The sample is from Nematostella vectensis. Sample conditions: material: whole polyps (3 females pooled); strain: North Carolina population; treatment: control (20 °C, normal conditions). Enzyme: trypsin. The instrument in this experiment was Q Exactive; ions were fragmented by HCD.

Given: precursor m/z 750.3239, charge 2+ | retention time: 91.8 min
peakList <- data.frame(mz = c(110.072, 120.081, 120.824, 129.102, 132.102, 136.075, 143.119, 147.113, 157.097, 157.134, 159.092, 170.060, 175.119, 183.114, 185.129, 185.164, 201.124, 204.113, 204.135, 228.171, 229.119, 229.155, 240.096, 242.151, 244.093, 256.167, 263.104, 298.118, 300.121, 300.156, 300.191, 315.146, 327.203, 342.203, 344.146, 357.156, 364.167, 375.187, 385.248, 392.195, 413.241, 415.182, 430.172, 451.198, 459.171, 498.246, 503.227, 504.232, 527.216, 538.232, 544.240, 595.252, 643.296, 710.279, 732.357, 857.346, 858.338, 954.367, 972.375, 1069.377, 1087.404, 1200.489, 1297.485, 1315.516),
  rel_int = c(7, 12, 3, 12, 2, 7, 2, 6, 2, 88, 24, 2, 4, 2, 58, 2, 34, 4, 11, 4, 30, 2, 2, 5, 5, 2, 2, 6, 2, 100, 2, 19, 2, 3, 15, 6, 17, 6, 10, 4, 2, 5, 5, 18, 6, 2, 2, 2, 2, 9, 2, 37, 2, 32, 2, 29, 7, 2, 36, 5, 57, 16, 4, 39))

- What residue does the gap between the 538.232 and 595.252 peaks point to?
  Observed 57.020, residue mass 57.021, matched to glycine (G).

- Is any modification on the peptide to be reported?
  Yes. Modification entry: carbamidomethylation on C12.

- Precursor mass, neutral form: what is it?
  The m/z less the proton mass (1.00728), all multiplied by 2, is 1498.633 Da.

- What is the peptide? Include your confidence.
  ALDLDDFDGSSC(+57.02)GK
Match probability: 0.99

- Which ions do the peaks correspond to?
  imm(F) (120.081), y1-H2O (129.102), y1 (147.113), a2 (157.134), b2 (185.129), internal-LD-CO (201.124), y2 (204.135), internal-LD (229.119), internal-DF (263.104), b3 (300.156), internal-LDL (342.203), internal-DLD (344.146), y3 (364.167), a4 (385.248), b4 (413.241), y4 (451.198), internal-DLDD (459.171), y5 (538.232), y6 (595.252), b6 (643.296), y7 (710.279), y8 (857.346), y9-H2O (954.367), y9 (972.375), y10 (1087.404), y11 (1200.489), y12 (1315.516)

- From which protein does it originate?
  GH18 domain-containing protein (NEMVEDRAFT_v1g177213, A7RFM3), residues 363 to 376.

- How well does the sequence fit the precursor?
  Computed m/z 750.3196, giving +5.8 ppm error.

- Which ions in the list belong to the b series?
  b2, b3, b4 and b6.